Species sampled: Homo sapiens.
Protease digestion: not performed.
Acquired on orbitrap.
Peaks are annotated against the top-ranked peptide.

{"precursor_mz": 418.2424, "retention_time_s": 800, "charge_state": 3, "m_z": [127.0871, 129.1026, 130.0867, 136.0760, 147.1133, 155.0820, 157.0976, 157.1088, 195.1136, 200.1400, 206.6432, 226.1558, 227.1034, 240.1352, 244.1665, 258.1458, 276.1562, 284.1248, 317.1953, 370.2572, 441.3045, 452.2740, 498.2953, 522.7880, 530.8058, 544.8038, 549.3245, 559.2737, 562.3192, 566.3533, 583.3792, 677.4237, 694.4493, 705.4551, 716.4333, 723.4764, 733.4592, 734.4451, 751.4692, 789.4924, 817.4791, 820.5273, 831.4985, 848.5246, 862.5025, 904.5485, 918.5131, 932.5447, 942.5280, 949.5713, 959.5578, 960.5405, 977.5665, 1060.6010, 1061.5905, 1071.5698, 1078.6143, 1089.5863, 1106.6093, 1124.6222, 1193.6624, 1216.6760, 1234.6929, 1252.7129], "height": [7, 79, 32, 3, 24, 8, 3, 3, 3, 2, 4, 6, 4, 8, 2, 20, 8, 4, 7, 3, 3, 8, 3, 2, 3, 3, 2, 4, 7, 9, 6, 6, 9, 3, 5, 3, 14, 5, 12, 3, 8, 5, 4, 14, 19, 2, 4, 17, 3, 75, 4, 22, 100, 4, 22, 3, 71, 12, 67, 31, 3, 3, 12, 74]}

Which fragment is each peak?
* 147.1133 = y1 +K
* 276.1562 = y2 +E
* 559.2737 = y5 +GPE
* 206.6432 = b3^2+ +RVR
* 566.3533 = b5 +GP
* 694.4493 = b6 +K
* 751.4692 = b7 +G
* 848.5246 = b8 +P
* 977.5665 = b9 +E
* 1106.6093 = b10 +E
* 129.1026 = y1-H2O
* 130.0867 = y1-NH3
* 258.1458 = y2-H2O
* 452.2740 = b4-NH3
* 549.3245 = b5-NH3
* 677.4237 = b6-NH3
* 733.4592 = b7-H2O
* 734.4451 = b7-NH3
* 831.4985 = b8-NH3
* 959.5578 = b9-H2O
* 960.5405 = b9-NH3
* 1089.5863 = b10-NH3
* 544.8038 = b10-H2O^2+
* 723.4764 = a7
* 820.5273 = a8
* 949.5713 = a9
* 1078.6143 = a10
* 1252.7129 = parent
* 127.0871 = internal-GP-CO
* 155.0820 = internal-GP
* 226.1558 = internal-PK
* 227.1034 = internal-PE
* 284.1248 = internal-GPE

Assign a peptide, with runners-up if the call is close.
RVRGPKGPEEK 99%

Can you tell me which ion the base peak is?
m/z 977.5665 corresponds to b9, i.e. the first 9 residues (RVRGPKGPE), charge 1+.

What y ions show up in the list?
y1, y2 and y5.

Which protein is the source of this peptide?
Heterogeneous nuclear ribonucleoprotein U (HNRNPU, Q00839), residues 484 to 494.

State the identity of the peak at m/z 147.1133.
m/z 147.1133 is y1: the last residue (K), charge 1+.